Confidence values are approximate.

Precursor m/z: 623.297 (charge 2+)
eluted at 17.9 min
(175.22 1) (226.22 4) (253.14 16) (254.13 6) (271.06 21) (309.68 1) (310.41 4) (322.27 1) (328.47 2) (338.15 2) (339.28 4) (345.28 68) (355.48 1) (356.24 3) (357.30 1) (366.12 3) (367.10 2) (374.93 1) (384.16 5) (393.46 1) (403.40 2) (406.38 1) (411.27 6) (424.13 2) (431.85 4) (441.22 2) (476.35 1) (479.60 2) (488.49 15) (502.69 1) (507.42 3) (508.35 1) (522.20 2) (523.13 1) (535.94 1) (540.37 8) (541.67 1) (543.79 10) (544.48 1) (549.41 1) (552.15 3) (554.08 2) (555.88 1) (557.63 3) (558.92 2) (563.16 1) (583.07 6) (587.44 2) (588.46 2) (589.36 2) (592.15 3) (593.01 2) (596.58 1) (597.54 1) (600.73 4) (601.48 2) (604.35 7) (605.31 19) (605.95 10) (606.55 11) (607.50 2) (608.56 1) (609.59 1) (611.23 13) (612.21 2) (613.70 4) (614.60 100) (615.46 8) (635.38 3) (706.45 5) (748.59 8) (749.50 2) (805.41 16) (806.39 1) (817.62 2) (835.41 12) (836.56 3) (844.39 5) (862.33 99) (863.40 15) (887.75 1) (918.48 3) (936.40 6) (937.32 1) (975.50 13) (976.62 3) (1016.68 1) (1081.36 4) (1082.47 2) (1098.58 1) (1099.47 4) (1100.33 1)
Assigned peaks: [(411.27, "y3+"), (540.37, "y4+"), (611.23, "y5+"), (805.41, "y7+"), (862.33, "y8+"), (431.85, "y8++"), (975.50, "y9+"), (488.49, "y9++"), (271.06, "b2+"), (384.16, "b3+"), (441.22, "b4+"), (635.38, "b6+"), (706.45, "b7+"), (835.41, "b8+"), (936.40, "b9+"), (1099.47, "b10+"), (522.20, "y4-H2O+"), (844.39, "y8-H2O+"), (253.14, "b2-H2O+"), (366.12, "b3-H2O+"), (918.48, "b9-H2O+"), (356.24, "a3+"), (614.60, "precursor-H2O++"), (612.21, "y5+ iso1"), (806.39, "y7+ iso1"), (836.56, "b8+ iso1"), (863.40, "y8+ iso1"), (937.32, "b9+ iso1"), (976.62, "y9+ iso1"), (1100.33, "b10+ iso1")]
Candidates, best first:
- [Formyl]-NQIGGHAETYK | 85%
- something else | 15%
Modifications: formylation on the N-terminus | Theoretical neutral mass: 1244.5786 Da | Share of listed intensity explained: 61% | Backbone bonds with an ion: 8 of 10 | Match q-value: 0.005 | Measured neutral mass: 1244.579 Da

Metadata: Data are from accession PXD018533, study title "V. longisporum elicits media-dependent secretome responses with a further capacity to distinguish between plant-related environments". Material from Verticillium longisporum was analysed. The sample: strain: Vl43; material: culture supernatant (exoproteome); medium: simulated xylem medium; time: 4 days in test medium after 4 days pre-culture. The sample was digested using trypsin. Instrument = LTQ Orbitrap Velos; fragmentation = CID. Expect fragment mass errors of up to 0.5 m/z.